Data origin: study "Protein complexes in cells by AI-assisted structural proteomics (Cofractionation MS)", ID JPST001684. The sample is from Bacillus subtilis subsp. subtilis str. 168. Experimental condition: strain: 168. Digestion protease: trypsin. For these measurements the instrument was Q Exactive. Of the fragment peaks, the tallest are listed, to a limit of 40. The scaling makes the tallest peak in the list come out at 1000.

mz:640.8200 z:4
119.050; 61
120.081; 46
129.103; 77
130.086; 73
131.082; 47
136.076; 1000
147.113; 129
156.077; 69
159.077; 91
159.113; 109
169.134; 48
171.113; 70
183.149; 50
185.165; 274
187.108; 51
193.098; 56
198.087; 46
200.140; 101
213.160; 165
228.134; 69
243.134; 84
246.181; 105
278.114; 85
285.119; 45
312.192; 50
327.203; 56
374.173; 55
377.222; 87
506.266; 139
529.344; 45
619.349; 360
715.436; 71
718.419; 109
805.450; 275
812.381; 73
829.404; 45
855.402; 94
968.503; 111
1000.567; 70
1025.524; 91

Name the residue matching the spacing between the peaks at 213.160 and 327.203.
With a residue mass of 114.043, asparagine (N) matches the gap of 114.043.

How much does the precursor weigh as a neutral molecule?
2559.251 Da, the result of (m/z minus 1.00728) times 4.

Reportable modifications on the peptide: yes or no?
No modification to report.

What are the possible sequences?
VLNSTGADAYNLGTGTGYSVLEMVK
Reliability: 99%

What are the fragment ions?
{"136.08": "Imm-Y", "619.35": "y5", "805.45": "y7", "185.17": "a2", "213.16": "b2", "506.27": "y4", "147.11": "y1", "968.50": "y8", "718.42": "y6", "159.11": "int(SV-CO)", "246.18": "y2", "200.14": "int(LN-CO)", "1025.52": "y9", "159.08": "int(TG)", "377.22": "y3", "278.11": "int(YN)", "243.13": "int(LE)", "129.10": "y1-H2O", "812.38": "b9-NH3", "130.09": "y1-NH3", "171.11": "int(LG)", "228.13": "int(LN)", "327.20": "b3", "374.17": "int(LEM)", "187.11": "int(SV)", "131.08": "int(TG-CO)", "829.40": "b9"}

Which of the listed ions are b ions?
b2, b3 and b9.